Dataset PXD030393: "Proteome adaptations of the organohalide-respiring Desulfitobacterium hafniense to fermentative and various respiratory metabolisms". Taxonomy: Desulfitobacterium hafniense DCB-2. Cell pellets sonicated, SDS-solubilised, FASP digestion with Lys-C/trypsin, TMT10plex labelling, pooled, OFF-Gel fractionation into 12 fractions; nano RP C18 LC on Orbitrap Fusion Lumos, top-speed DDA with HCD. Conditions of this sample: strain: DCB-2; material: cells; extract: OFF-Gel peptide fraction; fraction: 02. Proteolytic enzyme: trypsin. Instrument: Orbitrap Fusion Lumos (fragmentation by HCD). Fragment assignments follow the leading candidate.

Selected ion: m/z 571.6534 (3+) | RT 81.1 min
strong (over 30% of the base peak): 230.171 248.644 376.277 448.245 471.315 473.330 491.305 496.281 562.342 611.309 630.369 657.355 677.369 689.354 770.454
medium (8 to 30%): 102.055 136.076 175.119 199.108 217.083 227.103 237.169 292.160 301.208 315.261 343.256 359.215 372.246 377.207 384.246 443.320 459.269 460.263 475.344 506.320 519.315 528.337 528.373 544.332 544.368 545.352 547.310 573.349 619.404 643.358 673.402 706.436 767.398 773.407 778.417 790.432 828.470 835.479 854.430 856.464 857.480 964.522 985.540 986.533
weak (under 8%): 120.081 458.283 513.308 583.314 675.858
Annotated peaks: 175.119 [y1+ +R] | 459.269 [y4+ +NGL] | 673.402 [y6+ +TI] | 770.454 [y7+ +P] | 857.480 [y8+ +S] | 986.533 [y9+ +E] | 359.215 [b1+ +(+229.16)-E] | 460.263 [b2+ +T] | 573.349 [b3+ +L] | 630.369 [b4+ +G] | 856.464 [b6+ +PE] | 545.352 [a3+] | 828.470 [a6+] | 102.055 [Imm-E] | 230.171 [intact tag]
Leading candidate: (+229.16)-ETLGPESPTINGLR 0.99
Modifications: a TMT 6/10/11-plex tag on the N-terminus
Mass error: +4.4 ppm
Share of listed intensity explained: 25%
Backbone bonds with an ion: 10 of 13
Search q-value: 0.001
Source protein: Transcriptional regulator CtsR (Dhaf_0386, B8G1T0)
Stretches of unproven order: T9-I10, N11-L13